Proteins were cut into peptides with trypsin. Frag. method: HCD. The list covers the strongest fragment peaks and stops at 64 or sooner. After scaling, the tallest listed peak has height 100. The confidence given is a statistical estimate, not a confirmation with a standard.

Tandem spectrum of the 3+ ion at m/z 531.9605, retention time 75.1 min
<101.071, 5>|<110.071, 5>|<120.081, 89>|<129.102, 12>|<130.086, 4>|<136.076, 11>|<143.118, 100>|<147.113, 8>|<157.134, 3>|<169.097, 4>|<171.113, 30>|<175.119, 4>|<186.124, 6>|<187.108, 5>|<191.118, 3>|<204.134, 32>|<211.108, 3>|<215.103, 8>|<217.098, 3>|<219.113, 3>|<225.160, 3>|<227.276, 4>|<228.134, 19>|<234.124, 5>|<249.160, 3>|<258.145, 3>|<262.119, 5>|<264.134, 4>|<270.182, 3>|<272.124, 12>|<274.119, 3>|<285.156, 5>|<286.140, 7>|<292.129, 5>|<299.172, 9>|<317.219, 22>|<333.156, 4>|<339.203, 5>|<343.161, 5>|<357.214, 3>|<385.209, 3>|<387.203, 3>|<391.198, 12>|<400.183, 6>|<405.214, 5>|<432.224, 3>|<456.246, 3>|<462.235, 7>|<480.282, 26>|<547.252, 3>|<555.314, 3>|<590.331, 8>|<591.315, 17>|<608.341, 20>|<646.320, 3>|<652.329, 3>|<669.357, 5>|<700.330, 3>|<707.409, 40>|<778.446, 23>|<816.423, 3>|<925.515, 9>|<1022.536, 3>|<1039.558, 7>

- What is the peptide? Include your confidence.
  - GLVDGLNFAVQYLGK - confident

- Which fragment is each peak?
  y1+ at 147.113 | y2+ at 204.134 | y3+ at 317.219 | y4+ at 480.282 | y5+ at 608.341 | y6+ at 707.409 | y7+ at 778.446 | y8+ at 925.515 | y9+ at 1039.558 | b2+ at 171.113 | b3+ at 270.182 | b4+ at 385.209 | b6+ at 555.314 | b7+ at 669.357 | b8+ at 816.423 | y1-H2O+ at 129.102 | y1-NH3+ at 130.086 | y2-H2O+ at 186.124 | y2-NH3+ at 187.108 | y5-NH3+ at 591.315 | y9-NH3+ at 1022.536 | b7-NH3+ at 652.329 | a2+ at 143.118 | a4+ at 357.214 | int(FA-CO) at 191.118 | int(VD) at 215.103 | int(FA) at 219.113 | int(LN) at 228.134 | int(NF-CO) at 234.124 | int(NF) at 262.119 | int(QY-CO) at 264.134 | int(VDG) at 272.124 | int(GLN) at 285.156 | int(DGL) at 286.140 | int(QY) at 292.129 | int(AVQ) at 299.172 | int(NFA) at 333.156 | int(VQY) at 391.198 | int(DGLN) at 400.183 | int(QYL) at 405.214 | int(GLNF) at 432.224 | int(AVQY) at 462.235 | imm. Q at 101.071 | imm. F at 120.081 | imm. Y at 136.076